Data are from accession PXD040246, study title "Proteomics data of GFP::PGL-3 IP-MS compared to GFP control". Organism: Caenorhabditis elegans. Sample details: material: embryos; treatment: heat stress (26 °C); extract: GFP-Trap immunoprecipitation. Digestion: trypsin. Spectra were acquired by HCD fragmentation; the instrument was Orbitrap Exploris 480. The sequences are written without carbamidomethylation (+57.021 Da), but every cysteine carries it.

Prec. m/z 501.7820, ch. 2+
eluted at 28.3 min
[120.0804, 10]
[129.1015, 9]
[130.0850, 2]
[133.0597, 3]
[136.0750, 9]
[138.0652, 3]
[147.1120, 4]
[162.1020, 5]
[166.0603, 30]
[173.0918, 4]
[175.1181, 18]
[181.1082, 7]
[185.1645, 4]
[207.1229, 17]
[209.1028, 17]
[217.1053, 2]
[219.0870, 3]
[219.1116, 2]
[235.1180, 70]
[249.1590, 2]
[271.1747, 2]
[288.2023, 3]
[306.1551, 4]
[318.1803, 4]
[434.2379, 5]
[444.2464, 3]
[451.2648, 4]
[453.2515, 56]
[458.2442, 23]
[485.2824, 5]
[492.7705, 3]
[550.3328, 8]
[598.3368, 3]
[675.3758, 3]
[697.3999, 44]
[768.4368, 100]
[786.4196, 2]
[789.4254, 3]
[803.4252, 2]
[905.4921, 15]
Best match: PHAFVYIR - secure
Modifications: none | Calculated mass: 1001.5447 Da | Mass error: +4.7 ppm | Bond coverage: 7 of 7 | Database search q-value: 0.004 | Protein match: Vitellogenin-6 (vit-6, P18948) | Location: 797-804 | Observed mass: 1001.549 Da | Cleavage: one end was not made by the enzyme | Stretches of unproven order: none
Peaks accounted for: 120.0804 (F immonium), 136.0750 (Y immonium), 175.1181 (y1+), 181.1082 (int HA-CO), 207.1229 (a2+), 209.1028 (int HA), 217.1053 (b2-H2O+), 219.1116 (int AF), 235.1180 (b2+), 271.1747 (y2-NH3+), 288.2023 (y2+), 306.1551 (b3+), 318.1803 (int AFV), 434.2379 (y3-NH3+), 451.2648 (y3+), 453.2515 (y7++), 492.7705 (prec-H2O++), 550.3328 (y4+), 697.3999 (y5+), 768.4368 (y6+), 905.4921 (y7+)